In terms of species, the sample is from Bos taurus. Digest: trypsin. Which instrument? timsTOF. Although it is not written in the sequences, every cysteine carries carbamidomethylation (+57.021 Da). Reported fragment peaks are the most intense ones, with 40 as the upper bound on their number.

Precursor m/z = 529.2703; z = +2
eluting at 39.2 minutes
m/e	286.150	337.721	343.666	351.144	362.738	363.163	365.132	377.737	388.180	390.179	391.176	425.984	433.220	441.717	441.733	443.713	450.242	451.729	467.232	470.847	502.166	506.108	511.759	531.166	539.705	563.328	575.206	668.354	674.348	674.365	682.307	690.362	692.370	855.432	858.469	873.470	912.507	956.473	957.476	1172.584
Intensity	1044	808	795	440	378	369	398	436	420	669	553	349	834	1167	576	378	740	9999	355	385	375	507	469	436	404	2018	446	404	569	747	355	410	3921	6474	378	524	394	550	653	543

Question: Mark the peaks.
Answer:
y6: 855.432
y5: 692.370
y4: 563.328
y2-NH3: 286.150
y3-NH3: 433.220
y5-H2O: 674.365
y3: 450.242
y7 isotope: 957.476
y7: 956.473

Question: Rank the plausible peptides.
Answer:
* TTYEIFQR (high, 99%)